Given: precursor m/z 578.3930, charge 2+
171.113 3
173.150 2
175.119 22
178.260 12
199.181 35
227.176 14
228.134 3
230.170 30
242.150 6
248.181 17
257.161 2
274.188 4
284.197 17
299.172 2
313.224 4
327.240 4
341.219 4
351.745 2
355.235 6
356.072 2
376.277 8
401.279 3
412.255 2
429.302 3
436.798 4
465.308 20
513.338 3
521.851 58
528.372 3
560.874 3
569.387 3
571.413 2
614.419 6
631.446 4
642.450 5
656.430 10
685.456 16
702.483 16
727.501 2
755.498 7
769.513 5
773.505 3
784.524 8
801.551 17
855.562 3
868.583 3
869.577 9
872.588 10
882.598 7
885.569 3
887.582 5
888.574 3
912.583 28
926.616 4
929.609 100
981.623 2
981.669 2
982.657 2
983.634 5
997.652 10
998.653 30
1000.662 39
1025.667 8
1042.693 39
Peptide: ILGAVAK(tmt)VR (secure, 99%)
Monoisotopic mass: 1154.7702 Da | Mass error: +1.1 ppm | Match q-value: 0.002 | Neutral mass: 1154.771 Da
Peak annotations:
| m/z | ion |
|---|---|
| 171.113 | int LG |
| 175.119 | y1 |
| 199.181 | a2 |
| 227.176 | b2 |
| 228.134 | int GAV |
| 230.170 | whole tag |
| 242.150 | int LGA |
| 257.161 | y2-NH3 |
| 274.188 | y2 |
| 284.197 | b3 |
| 299.172 | int GAVA |
| 327.240 | a4 |
| 341.219 | int LGAV |
| 351.745 | y4(2+) |
| 355.235 | b4 |
| 401.279 | y5(2+) |
| 429.302 | int AK(tmt) |
| 436.798 | y6(2+) |
| 465.308 | y7(2+) |
| 513.338 | y8-NH3(2+) |
| 521.851 | y8(2+) |
| 528.372 | int VAK(tmt) |
| 569.387 | prec-H2O(2+) |
| 614.419 | y3-NH3 |
| 631.446 | y3 |
| 685.456 | y4-NH3 |
| 702.483 | y4 |
| 784.524 | y5-NH3 |
| 801.551 | y5 |
| 855.562 | y6-NH3 |
| 872.588 | y6 |
| 882.598 | b7 |
| 912.583 | y7-NH3 |
| 929.609 | y7 |
| 981.669 | b8 |
| 1025.667 | y8-NH3 |
| 1042.693 | y8 |

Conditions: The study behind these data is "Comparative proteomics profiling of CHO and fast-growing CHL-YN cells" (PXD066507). The sample was obtained from Cricetulus griseus. Peptides were produced with trypsin as the protease. Mass spectrometer Orbitrap Fusion Lumos, fragmentation HCD.